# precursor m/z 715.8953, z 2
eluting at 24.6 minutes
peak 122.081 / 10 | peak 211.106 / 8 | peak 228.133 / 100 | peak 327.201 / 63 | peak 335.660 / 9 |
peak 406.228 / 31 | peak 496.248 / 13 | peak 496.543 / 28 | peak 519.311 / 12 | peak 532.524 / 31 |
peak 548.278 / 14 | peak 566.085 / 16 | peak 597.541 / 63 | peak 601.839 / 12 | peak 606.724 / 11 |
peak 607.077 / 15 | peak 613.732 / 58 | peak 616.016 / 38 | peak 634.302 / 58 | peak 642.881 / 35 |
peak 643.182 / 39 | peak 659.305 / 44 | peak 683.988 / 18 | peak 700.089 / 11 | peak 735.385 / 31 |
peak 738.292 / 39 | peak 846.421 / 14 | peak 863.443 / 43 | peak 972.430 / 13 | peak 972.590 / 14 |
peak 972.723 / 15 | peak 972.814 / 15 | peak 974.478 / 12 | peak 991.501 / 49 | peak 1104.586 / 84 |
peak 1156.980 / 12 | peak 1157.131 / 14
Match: LNVLQQSELASTK
Posterior probability: 99%
Calculated monoisotopic mass: 1429.7777 Da
Error: -1.1 ppm
Intensity explained: 41%
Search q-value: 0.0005
Source protein: DNA-directed RNA polymerase subunit beta (SS50377_15277, V6LM98)
Position in protein: 301-313
Precursor neutral mass: 1429.776 Da
Order taken from the database: L1-N2, S7-E8, A10-K13
Explained peaks:
m/z 211.106: b2-NH3
m/z 228.133: b2
m/z 327.201: b3
m/z 406.228: y4
m/z 519.311: y5
m/z 735.385: y7
m/z 846.421: y8-NH3
m/z 863.443: y8
m/z 974.478: y9-NH3
m/z 991.501: y9
m/z 1104.586: y10

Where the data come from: Species of origin: Spironucleus salmonicida. Experimental condition: extract: native anti-HA co-immunoprecipitation eluate. Enzyme used for proteolysis: trypsin. Measured on Orbitrap Fusion Lumos.